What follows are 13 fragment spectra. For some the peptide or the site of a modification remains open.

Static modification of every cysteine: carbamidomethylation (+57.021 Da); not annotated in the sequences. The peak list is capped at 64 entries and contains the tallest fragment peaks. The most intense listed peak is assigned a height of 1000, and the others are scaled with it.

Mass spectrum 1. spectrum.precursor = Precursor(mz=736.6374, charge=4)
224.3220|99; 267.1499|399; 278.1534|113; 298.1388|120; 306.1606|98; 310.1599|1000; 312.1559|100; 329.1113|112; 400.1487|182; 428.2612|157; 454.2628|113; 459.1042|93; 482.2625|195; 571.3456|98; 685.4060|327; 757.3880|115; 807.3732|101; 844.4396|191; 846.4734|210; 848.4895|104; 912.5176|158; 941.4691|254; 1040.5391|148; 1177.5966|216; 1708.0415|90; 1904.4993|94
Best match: APEALFQPSVLGLESGGIHVTTFNSIMK (90%)
Calculated monoisotopic mass: 2942.5212 Da
Precursor neutral mass: 2942.520 Da
Assignments:
| m/z | ion |
|---|---|
| 278.1534 | y2 |
| 298.1388 | b3 |
| 454.2628 | a5 |
| 482.2625 | b5 |
| 757.3880 | b7 |
| 941.4691 | b9 |
| 1040.5391 | b10 |
| 1177.5966 | y10 |

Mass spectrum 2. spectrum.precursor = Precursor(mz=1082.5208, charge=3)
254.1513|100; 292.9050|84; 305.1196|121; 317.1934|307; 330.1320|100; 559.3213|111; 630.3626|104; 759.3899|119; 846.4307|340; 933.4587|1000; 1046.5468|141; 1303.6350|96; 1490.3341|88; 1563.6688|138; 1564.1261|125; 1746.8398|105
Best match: ATVDDFPLCIHMVSNELEQLSSEALEAAR (90%)
Calculated monoisotopic mass: 3244.5380 Da
Precursor neutral mass: 3244.541 Da
Assignments:
| m/z | ion |
|---|---|
| 254.1513 | b3-H2O |
| 317.1934 | y3 |
| 330.1320 | int. VDD |
| 559.3213 | y5 |
| 630.3626 | y6 |
| 759.3899 | y7 |
| 846.4307 | y8 |
| 933.4587 | y9 |
| 1046.5468 | y10 |
| 1303.6350 | y12 |
| 1746.8398 | y16 |

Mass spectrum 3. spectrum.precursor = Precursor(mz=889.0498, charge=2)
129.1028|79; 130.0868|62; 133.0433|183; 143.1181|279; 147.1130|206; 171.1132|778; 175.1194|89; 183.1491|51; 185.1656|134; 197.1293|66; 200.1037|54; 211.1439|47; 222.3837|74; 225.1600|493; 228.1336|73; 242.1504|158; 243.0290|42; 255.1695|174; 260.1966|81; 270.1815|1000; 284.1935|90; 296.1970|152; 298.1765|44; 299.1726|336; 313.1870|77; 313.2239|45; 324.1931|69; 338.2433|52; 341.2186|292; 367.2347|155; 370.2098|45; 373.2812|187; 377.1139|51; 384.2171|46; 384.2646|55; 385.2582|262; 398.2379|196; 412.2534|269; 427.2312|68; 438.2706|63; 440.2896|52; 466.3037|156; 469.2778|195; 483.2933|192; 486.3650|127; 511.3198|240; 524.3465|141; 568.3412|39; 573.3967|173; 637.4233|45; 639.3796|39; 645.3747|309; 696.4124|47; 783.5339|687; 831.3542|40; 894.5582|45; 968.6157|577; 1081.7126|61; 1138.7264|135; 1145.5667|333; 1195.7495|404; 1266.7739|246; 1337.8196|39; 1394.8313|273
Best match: VAVLGAAGGIGQPLSLLLK (99%)
Calculated monoisotopic mass: 1776.0873 Da
Precursor neutral mass: 1776.085 Da
Assignments:
| m/z | ion |
|---|---|
| 129.1028 | y1-H2O |
| 130.0868 | y1-NH3 |
| 143.1181 | a2 |
| 147.1130 | y1 |
| 171.1132 | b2 |
| 183.1491 | int. PL-CO |
| 200.1037 | int. GAA |
| 211.1439 | int. PL |
| 228.1336 | int. GGI |
| 242.1504 | int. LGA |
| 260.1966 | y2 |
| 270.1815 | b3 |
| 298.1765 | int. PLS |
| 299.1726 | int. IGQ |
| 313.1870 | int. LGAA |
| 341.2186 | int. AVLG |
| 373.2812 | y3 |
| 440.2896 | b5 |
| 486.3650 | y4 |
| 511.3198 | b6 |
| 524.3465 | int. PLSLL |
| 573.3967 | y5 |
| 639.3796 | b8 |
| 696.4124 | b9 |
| 783.5339 | y7 |
| 894.5582 | y8-NH3 |
| 968.6157 | y9 |
| 1081.7126 | y10 |
| 1138.7264 | y11 |
| 1195.7495 | y12 |
| 1266.7739 | y13 |
| 1337.8196 | y14 |
| 1394.8313 | y15 |

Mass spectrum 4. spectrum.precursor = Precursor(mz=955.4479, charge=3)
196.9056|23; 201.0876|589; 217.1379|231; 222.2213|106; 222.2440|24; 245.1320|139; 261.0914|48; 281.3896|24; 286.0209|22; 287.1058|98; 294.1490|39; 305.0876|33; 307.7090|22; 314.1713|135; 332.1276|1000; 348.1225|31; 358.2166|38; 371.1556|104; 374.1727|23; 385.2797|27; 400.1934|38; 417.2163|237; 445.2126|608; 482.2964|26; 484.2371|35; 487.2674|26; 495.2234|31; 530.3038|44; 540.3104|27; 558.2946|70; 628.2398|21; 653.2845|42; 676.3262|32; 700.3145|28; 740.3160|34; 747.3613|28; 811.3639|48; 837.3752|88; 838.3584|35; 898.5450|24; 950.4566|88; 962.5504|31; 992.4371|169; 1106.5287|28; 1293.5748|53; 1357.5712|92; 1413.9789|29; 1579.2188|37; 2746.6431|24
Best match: AEMIIPASDISEHISTAGTEASGTSNM(ox)K (90%)
Calculated monoisotopic mass: 2863.3216 Da
Precursor neutral mass: 2863.322 Da
Assignments:
| m/z | ion |
|---|---|
| 201.0876 | b2 |
| 217.1379 | int. MI-CO |
| 245.1320 | int. MI |
| 261.0914 | int. EM |
| 294.1490 | y2 |
| 332.1276 | b3 |
| 358.2166 | int. MII |
| 371.1556 | int. PASD |
| 374.1727 | int. EMI |
| 417.2163 | a4 |
| 445.2126 | b4 |
| 484.2371 | int. PASDI |
| 495.2234 | y4 |
| 530.3038 | a5 |
| 558.2946 | b5 |
| 653.2845 | y6 |
| 676.3262 | y7-CH4SO |
| 740.3160 | y7 |
| 747.3613 | y8-CH4SO |
| 811.3639 | y8 |
| 1106.5287 | b22 2+ |
| 1357.5712 | y14 |

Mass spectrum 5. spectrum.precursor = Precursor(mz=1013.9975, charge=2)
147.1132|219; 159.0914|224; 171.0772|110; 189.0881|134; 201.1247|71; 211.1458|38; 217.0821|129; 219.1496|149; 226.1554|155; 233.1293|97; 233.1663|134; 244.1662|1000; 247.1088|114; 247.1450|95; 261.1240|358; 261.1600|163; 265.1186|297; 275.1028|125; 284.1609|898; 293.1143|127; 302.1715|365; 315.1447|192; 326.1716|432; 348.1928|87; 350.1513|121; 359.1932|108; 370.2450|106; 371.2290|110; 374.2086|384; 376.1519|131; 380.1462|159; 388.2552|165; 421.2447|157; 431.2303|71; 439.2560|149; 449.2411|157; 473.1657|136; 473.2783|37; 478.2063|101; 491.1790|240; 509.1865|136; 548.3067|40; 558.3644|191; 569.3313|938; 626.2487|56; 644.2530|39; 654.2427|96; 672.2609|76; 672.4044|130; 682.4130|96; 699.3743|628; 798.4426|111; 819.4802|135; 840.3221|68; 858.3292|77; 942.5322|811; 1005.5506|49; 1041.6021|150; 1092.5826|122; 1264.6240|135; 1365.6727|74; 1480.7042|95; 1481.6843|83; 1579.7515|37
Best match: EYTDYWQVPYLPLDPK (99%)
Calculated monoisotopic mass: 2025.9724 Da
Precursor neutral mass: 2025.980 Da
Assignments:
| m/z | ion |
|---|---|
| 147.1132 | y1 |
| 159.0914 | W immonium |
| 226.1554 | y2-H2O |
| 244.1662 | y2 |
| 265.1186 | a2 |
| 275.1028 | b2-H2O |
| 293.1143 | b2 |
| 326.1716 | int. PLD |
| 359.1932 | y3 |
| 374.2086 | int. PYL |
| 376.1519 | b3-H2O |
| 380.1462 | int. YTD |
| 439.2560 | int. LPLD |
| 473.2783 | int. VPYL |
| 478.2063 | int. YWQ |
| 491.1790 | b4-H2O |
| 509.1865 | b4 |
| 569.3313 | y5 |
| 654.2427 | b5-H2O |
| 682.4130 | y6 |
| 699.3743 | int. PYLPLD |
| 840.3221 | b6-H2O |
| 858.3292 | b6 |
| 942.5322 | y8 |
| 1041.6021 | y9 |

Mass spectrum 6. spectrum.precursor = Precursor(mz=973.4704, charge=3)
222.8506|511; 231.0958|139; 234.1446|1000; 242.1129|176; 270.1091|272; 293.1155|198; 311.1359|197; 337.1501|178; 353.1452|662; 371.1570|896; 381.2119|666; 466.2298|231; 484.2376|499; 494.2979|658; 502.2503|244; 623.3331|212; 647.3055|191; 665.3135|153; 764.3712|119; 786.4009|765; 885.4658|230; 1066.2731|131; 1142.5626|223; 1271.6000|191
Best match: DATTLYVGNLSFYTTEEQVYELFSK (90%)
Calculated monoisotopic mass: 2917.3909 Da
Precursor neutral mass: 2917.389 Da
Assignments:
| m/z | ion |
|---|---|
| 231.0958 | int. TE |
| 234.1446 | y2 |
| 270.1091 | b3-H2O |
| 311.1359 | int. FY |
| 371.1570 | b4-H2O |
| 381.2119 | y3 |
| 484.2376 | b5-H2O |
| 494.2979 | y4 |
| 502.2503 | b5 |
| 623.3331 | y5 |
| 647.3055 | b6-H2O |
| 665.3135 | b6 |
| 764.3712 | b7 |
| 786.4009 | y6 |
| 885.4658 | y7 |
| 1142.5626 | y9 |
| 1271.6000 | y10 |

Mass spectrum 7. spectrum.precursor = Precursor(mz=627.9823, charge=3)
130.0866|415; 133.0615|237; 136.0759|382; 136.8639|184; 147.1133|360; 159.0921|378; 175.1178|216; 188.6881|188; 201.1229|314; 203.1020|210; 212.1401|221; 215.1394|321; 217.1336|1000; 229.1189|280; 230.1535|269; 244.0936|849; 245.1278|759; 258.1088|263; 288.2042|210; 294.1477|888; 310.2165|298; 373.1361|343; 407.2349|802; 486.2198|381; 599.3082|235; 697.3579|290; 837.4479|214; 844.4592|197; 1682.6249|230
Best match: IDQELPFMATESILM(ox)K (90%)
Calculated monoisotopic mass: 1880.9264 Da
Precursor neutral mass: 1880.925 Da
Assignments:
| m/z | ion |
|---|---|
| 130.0866 | y1-NH3 |
| 147.1133 | y1 |
| 201.1229 | a2 |
| 229.1189 | b2 |
| 294.1477 | y2 |
| 373.1361 | int. DQE |
| 407.2349 | y3 |
| 486.2198 | b4 |
| 599.3082 | b5 |
| 837.4479 | y7 |

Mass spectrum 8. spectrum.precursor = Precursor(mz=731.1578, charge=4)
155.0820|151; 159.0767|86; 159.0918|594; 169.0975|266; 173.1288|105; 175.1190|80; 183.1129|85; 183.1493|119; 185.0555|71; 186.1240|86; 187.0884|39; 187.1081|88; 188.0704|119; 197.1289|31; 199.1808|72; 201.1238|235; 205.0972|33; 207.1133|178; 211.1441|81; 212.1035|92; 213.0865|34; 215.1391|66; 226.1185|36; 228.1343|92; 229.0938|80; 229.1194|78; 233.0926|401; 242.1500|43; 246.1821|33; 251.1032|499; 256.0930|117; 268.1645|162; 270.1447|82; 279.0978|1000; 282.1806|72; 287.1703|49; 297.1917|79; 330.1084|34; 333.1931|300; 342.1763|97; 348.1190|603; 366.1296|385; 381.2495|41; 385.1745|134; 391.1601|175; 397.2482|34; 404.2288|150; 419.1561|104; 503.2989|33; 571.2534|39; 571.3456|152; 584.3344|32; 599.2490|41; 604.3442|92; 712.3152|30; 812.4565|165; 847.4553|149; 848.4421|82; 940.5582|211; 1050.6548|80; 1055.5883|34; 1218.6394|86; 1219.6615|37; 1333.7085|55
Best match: TGKPLSVELGPGLLNNIYDGIQRPLEK (90%)
Calculated monoisotopic mass: 2920.6022 Da
Precursor neutral mass: 2920.602 Da
Assignments:
| m/z | ion |
|---|---|
| 159.0767 | b2 |
| 270.1447 | b3-NH3 |
| 287.1703 | b3 |
| 584.3344 | b6 |
| 812.4565 | b8 |
| 940.5582 | y8 |
| 1055.5883 | y9 |
| 1218.6394 | y10 |

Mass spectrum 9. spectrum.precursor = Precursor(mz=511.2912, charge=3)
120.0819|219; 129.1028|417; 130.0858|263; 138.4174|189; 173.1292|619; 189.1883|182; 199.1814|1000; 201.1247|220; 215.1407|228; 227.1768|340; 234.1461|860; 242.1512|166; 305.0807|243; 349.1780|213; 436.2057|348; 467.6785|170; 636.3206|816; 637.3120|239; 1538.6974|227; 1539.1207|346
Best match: LIELGATVVSLSDSK (90%)
Calculated monoisotopic mass: 1530.8505 Da
Precursor neutral mass: 1530.852 Da
Assignments:
| m/z | ion |
|---|---|
| 129.1028 | y1-H2O |
| 130.0858 | y1-NH3 |
| 173.1292 | int. TV-CO |
| 199.1814 | a2 |
| 201.1247 | int. TV |
| 227.1768 | b2 |
| 234.1461 | y2 |
| 242.1512 | int. LGA |
| 349.1780 | y3 |
| 436.2057 | y4 |
| 636.3206 | y6 |

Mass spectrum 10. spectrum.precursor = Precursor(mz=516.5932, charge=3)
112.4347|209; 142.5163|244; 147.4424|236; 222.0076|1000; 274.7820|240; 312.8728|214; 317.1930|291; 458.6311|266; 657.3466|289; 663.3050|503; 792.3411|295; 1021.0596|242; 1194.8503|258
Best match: KADTGIAVEGSSDAAR (90%)
Calculated monoisotopic mass: 1546.7587 Da
Precursor neutral mass: 1546.758 Da
Assignments:
| m/z | ion |
|---|---|
| 317.1930 | y3 |
| 657.3466 | b7 |
| 663.3050 | y7 |
| 792.3411 | y8 |

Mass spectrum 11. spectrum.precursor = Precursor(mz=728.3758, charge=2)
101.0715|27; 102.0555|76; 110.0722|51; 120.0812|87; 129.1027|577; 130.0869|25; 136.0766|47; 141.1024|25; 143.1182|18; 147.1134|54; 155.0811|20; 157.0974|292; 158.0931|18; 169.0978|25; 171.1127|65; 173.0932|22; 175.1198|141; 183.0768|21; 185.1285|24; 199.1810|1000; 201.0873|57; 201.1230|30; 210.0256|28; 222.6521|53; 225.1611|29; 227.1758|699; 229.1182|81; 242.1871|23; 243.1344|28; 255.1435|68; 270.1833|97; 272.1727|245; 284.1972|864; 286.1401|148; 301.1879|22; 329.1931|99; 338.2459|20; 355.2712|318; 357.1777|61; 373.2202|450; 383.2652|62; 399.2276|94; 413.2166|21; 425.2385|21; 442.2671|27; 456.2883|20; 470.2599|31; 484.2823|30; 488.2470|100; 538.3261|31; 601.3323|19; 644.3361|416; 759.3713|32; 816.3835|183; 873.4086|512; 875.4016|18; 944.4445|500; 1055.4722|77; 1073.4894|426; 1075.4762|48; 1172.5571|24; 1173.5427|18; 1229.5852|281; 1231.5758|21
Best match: LLGVEAGGDGVDTPR (99%)
Calculated monoisotopic mass: 1454.7365 Da
Precursor neutral mass: 1454.737 Da
Assignments:
| m/z | ion |
|---|---|
| 102.0555 | E immonium |
| 129.1027 | int. GV-CO |
| 143.1182 | int. LG-CO |
| 157.0974 | int. GV |
| 158.0931 | y1-NH3 |
| 171.1127 | int. LG |
| 173.0932 | int. EA-CO |
| 175.1198 | y1 |
| 183.0768 | int. EA-H2O |
| 199.1810 | a2 |
| 201.0873 | int. EA |
| 201.1230 | int. VE-CO |
| 227.1758 | b2 |
| 229.1182 | int. VE |
| 255.1435 | y2-NH3 |
| 270.1833 | int. LGV |
| 272.1727 | y2 |
| 284.1972 | b3 |
| 286.1401 | int. GVE |
| 355.2712 | a4 |
| 357.1777 | int. GVEA |
| 373.2202 | y3 |
| 383.2652 | b4 |
| 399.2276 | int. LGVE |
| 488.2470 | y4 |
| 644.3361 | y6 |
| 759.3713 | y7 |
| 816.3835 | y8 |
| 873.4086 | y9 |
| 944.4445 | y10 |
| 1055.4722 | y11-H2O |
| 1073.4894 | y11 |
| 1172.5571 | y12 |
| 1229.5852 | y13 |

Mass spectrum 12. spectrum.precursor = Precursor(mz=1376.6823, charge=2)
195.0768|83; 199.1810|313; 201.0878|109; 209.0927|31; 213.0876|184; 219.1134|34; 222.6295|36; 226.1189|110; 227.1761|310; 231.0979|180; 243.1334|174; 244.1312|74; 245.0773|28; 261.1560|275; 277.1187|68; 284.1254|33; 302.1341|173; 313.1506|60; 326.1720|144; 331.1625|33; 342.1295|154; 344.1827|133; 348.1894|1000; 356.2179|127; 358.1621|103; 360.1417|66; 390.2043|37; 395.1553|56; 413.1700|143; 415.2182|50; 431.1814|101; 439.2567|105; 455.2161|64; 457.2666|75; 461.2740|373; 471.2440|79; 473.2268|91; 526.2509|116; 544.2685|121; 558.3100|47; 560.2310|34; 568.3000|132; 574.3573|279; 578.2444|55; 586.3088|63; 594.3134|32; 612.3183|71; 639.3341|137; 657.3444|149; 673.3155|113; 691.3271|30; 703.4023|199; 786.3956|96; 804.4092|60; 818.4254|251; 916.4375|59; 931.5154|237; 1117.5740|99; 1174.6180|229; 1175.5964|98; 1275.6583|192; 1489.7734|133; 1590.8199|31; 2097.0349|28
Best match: LLETEAFEDNTITTGWLDELISNK (99%)
Calculated monoisotopic mass: 2751.3491 Da
Precursor neutral mass: 2751.350 Da
Assignments:
| m/z | ion |
|---|---|
| 199.1810 | a2 |
| 201.0878 | int. EA |
| 213.0876 | int. ET-H2O |
| 219.1134 | int. AF |
| 227.1761 | b2 |
| 231.0979 | int. ET |
| 243.1334 | int. LE |
| 244.1312 | y2-NH3 |
| 245.0773 | int. ED |
| 261.1560 | y2 |
| 277.1187 | int. FE |
| 284.1254 | int. TEA-H2O |
| 302.1341 | int. TEA |
| 326.1720 | int. LET-H2O |
| 331.1625 | y3-NH3 |
| 342.1295 | int. ETE-H2O |
| 344.1827 | int. LET |
| 348.1894 | y3 |
| 356.2179 | b3 |
| 358.1621 | int. LDE |
| 360.1417 | int. ETE |
| 439.2567 | b4-H2O |
| 457.2666 | b4 |
| 461.2740 | y4 |
| 471.2440 | int. LDEL |
| 473.2268 | int. LETE |
| 558.3100 | a5 |
| 568.3000 | b5-H2O |
| 574.3573 | y5 |
| 586.3088 | b5 |
| 639.3341 | b6-H2O |
| 657.3444 | b6 |
| 703.4023 | y6 |
| 786.3956 | b7-H2O |
| 804.4092 | b7 |
| 818.4254 | y7 |
| 931.5154 | y8 |
| 1117.5740 | y9 |
| 1174.6180 | y10 |
| 1275.6583 | y11 |
| 1489.7734 | y13 |
| 1590.8199 | y14 |

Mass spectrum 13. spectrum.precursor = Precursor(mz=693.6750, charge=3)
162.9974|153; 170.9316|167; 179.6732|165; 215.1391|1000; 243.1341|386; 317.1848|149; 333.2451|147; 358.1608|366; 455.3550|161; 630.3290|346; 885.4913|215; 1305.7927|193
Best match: IEDVIDQEHDAALGNGGLGR (60%); else another sequence or form (40%)
Precursor neutral mass: 2078.003 Da
Assignments:
| m/z | ion |
|---|---|
| 215.1391 | a2 |
| 243.1341 | b2 |
| 358.1608 | b3 |
| 630.3290 | y7 |
| 885.4913 | y10 |

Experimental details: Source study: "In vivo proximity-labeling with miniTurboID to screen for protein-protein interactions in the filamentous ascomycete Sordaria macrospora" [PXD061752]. The sample was sourced from Sordaria macrospora. The peptides come from proteins digested with trypsin. Which instrument? Q Exactive HF. These are deconvoluted peaks, so an ion of higher charge, the precursor included, can appear at its 1+ m/z.